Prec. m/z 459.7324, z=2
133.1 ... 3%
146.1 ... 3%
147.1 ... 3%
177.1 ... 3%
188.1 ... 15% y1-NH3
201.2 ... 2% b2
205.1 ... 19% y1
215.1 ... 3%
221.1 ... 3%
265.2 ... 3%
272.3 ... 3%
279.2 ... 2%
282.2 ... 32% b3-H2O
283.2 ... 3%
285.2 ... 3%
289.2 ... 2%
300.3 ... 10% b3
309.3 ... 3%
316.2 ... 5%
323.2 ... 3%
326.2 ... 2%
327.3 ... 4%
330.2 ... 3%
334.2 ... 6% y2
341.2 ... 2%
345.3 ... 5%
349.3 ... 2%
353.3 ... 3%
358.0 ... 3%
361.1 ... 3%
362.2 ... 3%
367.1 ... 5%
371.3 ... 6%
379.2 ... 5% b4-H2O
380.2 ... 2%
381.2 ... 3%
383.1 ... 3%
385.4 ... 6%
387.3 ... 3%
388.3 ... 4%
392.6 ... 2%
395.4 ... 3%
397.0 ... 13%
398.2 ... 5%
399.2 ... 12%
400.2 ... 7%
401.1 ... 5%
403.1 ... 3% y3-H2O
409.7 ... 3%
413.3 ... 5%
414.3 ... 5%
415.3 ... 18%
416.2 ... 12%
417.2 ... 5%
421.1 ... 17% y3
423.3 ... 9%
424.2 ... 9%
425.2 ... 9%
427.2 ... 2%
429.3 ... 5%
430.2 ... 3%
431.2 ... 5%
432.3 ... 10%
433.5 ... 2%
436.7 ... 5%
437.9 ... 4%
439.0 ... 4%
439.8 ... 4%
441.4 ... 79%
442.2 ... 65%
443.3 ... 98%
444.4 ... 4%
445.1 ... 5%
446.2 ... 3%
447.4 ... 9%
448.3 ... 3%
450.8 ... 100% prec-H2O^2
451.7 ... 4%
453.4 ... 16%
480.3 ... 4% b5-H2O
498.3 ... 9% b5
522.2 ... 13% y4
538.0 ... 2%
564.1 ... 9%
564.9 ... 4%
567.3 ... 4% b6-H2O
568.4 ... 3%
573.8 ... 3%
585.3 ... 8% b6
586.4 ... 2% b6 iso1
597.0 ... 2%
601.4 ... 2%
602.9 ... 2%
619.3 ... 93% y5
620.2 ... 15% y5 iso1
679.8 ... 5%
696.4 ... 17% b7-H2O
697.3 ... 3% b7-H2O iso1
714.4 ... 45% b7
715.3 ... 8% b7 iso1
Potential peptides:
1. LSVPTSEW (prob. 99%)
Modified residues: none; Elemental formula: C42H63N9O14; Calculated monoisotopic mass: 917.4494 Da; Matched intensity: 42%; Bonds covered: 6 of 7; Neutral mass: 917.450 Da; Peptide ends: one end was not made by the enzyme; Order taken from the database: L1-S2

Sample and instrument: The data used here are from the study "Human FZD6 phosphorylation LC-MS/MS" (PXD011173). Organism of origin: Homo sapiens. Experimental condition: strain: HEK293; material: cells; genotype: overexpression of FZD6-GFP; treatment: WNT-5A conditioned medium; time: 30 min; medium: DMEM with L cell conditioned medium 1:4; extract: anti-GFP pull-down, TiO2 phosphopeptide enrichment. The peptides result from digestion with trypsin. The instrument was LTQ Orbitrap Velos, and the fragmentation method was CID. Expect fragment mass errors of up to 0.5 m/z.